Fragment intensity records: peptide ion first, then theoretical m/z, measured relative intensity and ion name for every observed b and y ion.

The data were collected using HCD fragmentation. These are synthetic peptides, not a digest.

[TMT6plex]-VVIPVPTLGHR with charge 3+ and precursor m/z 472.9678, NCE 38
175.119	10	y1
312.178	2	y2
329.239	13	b1
340.696	6	y6 2+
369.199	8	y3
428.307	48	b2
482.283	12	y4
541.391	100	b3
583.331	16	y5
638.444	3	b4
680.384	42	y6
737.512	5	b5
876.505	1	y8

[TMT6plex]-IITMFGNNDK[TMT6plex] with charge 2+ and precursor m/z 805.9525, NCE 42
343.254	100	b1
376.276	65	y1
456.338	40	b2
491.303	8	y2
557.386	37	b3
605.346	7	y3
688.427	11	b4
719.389	4	y4
776.410	9	y5
835.495	3	b5
892.516	2	b6
923.478	5	y6
1054.519	3	y7
1155.567	3	y8
1235.629	1	b9
1268.651	1	y9

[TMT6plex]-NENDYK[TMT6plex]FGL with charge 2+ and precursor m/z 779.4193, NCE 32
344.213	29	b1
473.256	30	b2
587.299	13	b3
611.827	69	b6 2+
685.361	50	b7 2+
693.450	19	y4
702.326	100	b4
713.872	33	b8 2+
856.513	67	y5
865.389	15	b5
971.540	9	y6
1085.583	15	y7
1214.625	15	y8

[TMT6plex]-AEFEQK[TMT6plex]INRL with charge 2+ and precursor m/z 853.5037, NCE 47
288.203	15	y2
301.207	68	b1
402.246	60	y3
430.250	100	b2
515.330	8	y4
577.318	34	b3
596.342	12	b6 2+
638.882	4	y8 2+
706.361	50	b4
834.419	25	b5
872.588	4	y5
1000.646	13	y6
1129.689	4	y7
1276.757	8	y8
1405.800	4	y9
1418.804	11	b8

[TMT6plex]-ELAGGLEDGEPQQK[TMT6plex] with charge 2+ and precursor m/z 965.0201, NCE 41
359.213	100	b1
376.276	35	y1
472.297	50	b2
504.334	25	y2
543.334	30	b3
600.355	17	b4
632.393	6	y3
657.377	29	b5
729.446	53	y4
770.461	11	b6
858.488	1	y5
899.504	7	b7
915.510	10	y6
1014.531	16	b8
1030.537	3	y7
1071.552	6	b9
1159.579	2	y8
1200.595	8	b10
1386.706	1	y11

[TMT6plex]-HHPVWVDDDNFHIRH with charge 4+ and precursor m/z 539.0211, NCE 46
156.077	58	y1
213.135	12	y3 2+
252.648	15	b2 2+
281.664	4	y4 2+
301.174	5	b3 2+
312.178	16	y2
350.708	13	b4 2+
367.229	100	b1
425.262	31	y3
443.748	2	b5 2+
493.282	2	b6 2+
504.288	68	b2
562.321	15	y4
601.341	2	b3
700.409	3	b4
709.389	4	y5
823.432	6	y6
938.459	3	y7
1053.486	3	y8
1168.513	4	y9
1267.581	3	y10

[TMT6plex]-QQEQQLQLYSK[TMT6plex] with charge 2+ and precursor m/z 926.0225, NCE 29
358.229	75	b1
376.276	55	y1
463.308	100	y2
486.287	40	b2
615.330	65	b3
626.371	90	y3
739.455	53	y4
743.389	41	b4
747.412	3	y10 2+
867.514	53	y5
871.447	57	b5
980.598	38	y6
984.531	45	b6
1108.656	20	y7
1112.590	40	b7
1225.674	32	b8
1236.715	20	y8
1365.758	9	y9
1388.737	16	b9
1475.769	9	b10
1493.816	17	y10

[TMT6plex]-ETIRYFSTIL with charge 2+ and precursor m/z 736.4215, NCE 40
132.102	22	y1
245.186	37	y2
359.213	78	b1
433.266	11	y4
446.758	13	b5 2+
460.260	100	b2
506.795	22	y8 2+
520.292	24	b6 2+
563.808	43	b7 2+
573.345	67	b3
614.332	74	b8 2+
670.874	26	b9 2+
729.446	9	b4
892.509	4	b5
899.499	11	y7
1012.583	13	y8
1039.577	7	b6
1113.630	35	y9
1126.609	7	b7
1227.657	13	b8

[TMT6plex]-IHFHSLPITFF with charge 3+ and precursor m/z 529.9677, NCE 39
166.086	78	y1
313.155	26	y2
314.194	1	b3 2+
343.254	10	b1
382.724	54	b4 2+
426.240	100	b5 2+
480.313	26	b2
482.782	58	b6 2+
531.308	20	b7 2+
587.850	6	b8 2+
627.382	26	b3
764.440	12	b4
851.473	14	b5
964.557	16	b6

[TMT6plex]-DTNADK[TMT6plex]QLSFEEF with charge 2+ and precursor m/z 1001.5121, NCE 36
166.086	11	y1
295.129	2	y2
345.197	72	b1
424.171	1	y3
446.245	15	b2
552.308	31	b6 2+
560.288	24	b3
571.240	1	y4
616.338	97	b7 2+
631.325	16	b4
672.880	63	b8 2+
716.396	75	b9 2+
746.352	100	b5
789.930	32	b10 2+
854.451	64	b11 2+
918.973	34	b12 2+
1103.610	5	b6
1231.668	7	b7
1256.672	20	y8
1344.752	2	b8
1371.699	3	y9
1431.784	2	b9
1442.736	1	y10
1556.779	2	y11
1657.827	2	y12

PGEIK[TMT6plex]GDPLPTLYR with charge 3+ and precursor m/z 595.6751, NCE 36
155.081	26	b2
175.119	15	y1
284.124	27	b3
325.187	7	y5 2+
338.182	2	y2
377.737	11	b5 2+
397.208	4	b4
406.247	5	b6 2+
451.266	3	y3
463.761	33	b7 2+
512.287	3	b8 2+
552.314	6	y4
568.829	2	b9 2+
649.367	65	y5
694.909	11	y10 2+
751.451	9	y11 2+
754.466	15	b5
762.451	5	y6
811.488	2	b6
815.972	7	y12 2+
844.483	16	y13 2+
859.504	100	y7
926.514	17	b7
974.531	2	y8
1031.552	5	y9
1136.651	1	b9